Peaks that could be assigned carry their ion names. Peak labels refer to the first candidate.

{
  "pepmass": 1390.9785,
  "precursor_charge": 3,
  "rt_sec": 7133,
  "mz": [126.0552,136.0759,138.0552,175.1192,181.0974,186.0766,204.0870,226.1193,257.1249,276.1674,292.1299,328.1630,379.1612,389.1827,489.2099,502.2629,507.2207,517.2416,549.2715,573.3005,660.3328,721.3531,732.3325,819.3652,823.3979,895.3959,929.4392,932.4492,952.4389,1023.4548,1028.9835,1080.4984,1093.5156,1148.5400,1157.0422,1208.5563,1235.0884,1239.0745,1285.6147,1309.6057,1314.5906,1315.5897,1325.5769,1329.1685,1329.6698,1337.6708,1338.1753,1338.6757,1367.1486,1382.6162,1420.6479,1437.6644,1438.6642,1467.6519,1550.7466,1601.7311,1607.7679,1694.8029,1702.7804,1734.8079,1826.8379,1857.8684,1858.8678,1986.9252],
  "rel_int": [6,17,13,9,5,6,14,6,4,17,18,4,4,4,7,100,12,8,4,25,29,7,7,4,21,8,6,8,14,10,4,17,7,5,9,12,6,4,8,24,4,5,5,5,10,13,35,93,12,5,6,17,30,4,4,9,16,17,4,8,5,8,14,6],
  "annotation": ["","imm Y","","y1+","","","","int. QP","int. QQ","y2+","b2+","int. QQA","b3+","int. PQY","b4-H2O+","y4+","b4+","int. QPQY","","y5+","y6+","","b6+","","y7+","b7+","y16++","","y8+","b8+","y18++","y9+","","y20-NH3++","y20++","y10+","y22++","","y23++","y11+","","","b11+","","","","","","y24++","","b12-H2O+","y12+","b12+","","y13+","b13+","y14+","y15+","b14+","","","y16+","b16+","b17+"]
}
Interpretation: YQSQPQYQSTNIYTGVQQAQYSGLQTQQEYSAPETR [almost certain, 99%]
Modified residues: none
Molecular formula: C180H268N50O65
Calculated mass: 4169.9203 Da
Source protein: Putative cuticle protein (BmorCPR10, C0H6K1)
Position in protein: 210-245
Neutral mass: 4169.914 Da

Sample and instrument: Sample origin: Bombyx mori. Conditions of this sample: extract: HILIC glycopeptide enrichment, trypsin in-solution digest. Proteins were subjected to digestion with trypsin. Acquisition details: instrument Q Exactive HF, fragmentation HCD.